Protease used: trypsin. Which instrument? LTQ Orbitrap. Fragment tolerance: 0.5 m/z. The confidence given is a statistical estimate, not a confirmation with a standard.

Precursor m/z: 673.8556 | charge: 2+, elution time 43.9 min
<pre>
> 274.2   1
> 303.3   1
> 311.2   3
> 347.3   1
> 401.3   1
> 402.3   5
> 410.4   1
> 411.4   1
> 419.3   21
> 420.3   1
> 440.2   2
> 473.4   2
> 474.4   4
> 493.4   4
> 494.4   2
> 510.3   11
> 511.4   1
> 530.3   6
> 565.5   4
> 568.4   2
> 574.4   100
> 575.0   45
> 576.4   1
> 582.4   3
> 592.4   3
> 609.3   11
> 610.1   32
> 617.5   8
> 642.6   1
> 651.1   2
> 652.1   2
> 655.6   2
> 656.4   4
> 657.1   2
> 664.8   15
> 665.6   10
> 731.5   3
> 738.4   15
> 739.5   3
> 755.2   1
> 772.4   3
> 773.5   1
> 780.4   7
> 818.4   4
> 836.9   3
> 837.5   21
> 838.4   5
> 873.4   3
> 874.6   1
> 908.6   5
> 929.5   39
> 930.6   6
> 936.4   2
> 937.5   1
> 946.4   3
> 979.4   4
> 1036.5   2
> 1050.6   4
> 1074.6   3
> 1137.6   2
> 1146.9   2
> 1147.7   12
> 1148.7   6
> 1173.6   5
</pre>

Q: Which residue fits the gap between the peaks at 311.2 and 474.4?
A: Observed 163.2, residue mass 163.1, matched to tyrosine (Y).

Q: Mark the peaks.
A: 311.2: y3 | 419.3: y7^2 | 474.4: y4 | 493.4: b6-NH3 | 494.4: b6-NH3 isotope | 510.3: b6 | 511.4: b6 isotope | 574.4: y10^2 | 592.4: b7-NH3 | 609.3: b7 | 610.1: y11^2 | 664.8: prec-H2O^2 | 738.4: y6 | 739.5: y6 isotope | 772.4: b8 | 773.5: b8 isotope | 837.5: y7 | 838.4: y7 isotope | 873.4: b9 | 874.6: b9 isotope | 1036.5: b10 | 1050.6: y9 | 1137.6: b11 | 1147.7: y10 | 1148.7: y10 isotope

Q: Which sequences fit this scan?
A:
1. GAAPNVVYTYTGK[Label:13C(6)] (99%)

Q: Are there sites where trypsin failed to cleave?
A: None.